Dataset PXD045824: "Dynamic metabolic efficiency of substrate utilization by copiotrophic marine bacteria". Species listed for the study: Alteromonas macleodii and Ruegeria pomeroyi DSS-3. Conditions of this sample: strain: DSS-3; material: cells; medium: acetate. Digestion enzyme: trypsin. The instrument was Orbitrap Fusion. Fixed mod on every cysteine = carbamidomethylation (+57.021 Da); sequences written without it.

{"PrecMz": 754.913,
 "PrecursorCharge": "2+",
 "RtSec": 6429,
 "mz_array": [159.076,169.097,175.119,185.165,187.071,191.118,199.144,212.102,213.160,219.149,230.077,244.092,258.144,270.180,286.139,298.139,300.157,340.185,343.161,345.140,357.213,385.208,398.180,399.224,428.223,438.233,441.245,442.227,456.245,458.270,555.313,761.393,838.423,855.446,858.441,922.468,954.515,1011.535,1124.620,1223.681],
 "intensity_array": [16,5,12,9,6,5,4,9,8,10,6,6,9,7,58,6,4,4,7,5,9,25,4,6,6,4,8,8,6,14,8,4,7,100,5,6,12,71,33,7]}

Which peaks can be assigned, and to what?
159.08 a2; 175.12 y1; 185.17 int. VI-CO; 187.07 b2; 199.14 int. VV; 212.10 int. PN; 213.16 int. VI; 258.14 a3; 270.18 int. VIG; 286.14 b3; 357.21 a4; 385.21 b4; 398.18 int. PNW; 428.22 y7(2+); 441.25 y4-NH3; 458.27 y4; 555.31 b6; 838.42 y7-NH3; 855.45 y7; 954.52 y8; 1011.54 y9; 1124.62 y10; 1223.68 y11

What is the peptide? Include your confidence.
ADVVIGVPNWPSVR [99%]

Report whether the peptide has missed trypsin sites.
Missed sites: 0.

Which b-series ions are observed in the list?
b2, b3, b4 and b6.

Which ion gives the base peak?
That peak, m/z 855.446, is y7: the last 7 residues (PNWPSVR), charge 1+.

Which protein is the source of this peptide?
Glycine betaine/proline ABC transporter, periplasmic substrate-binding protein (SPOA0231, Q5LKZ8, Ruegeria pomeroyi), residues 23 to 36.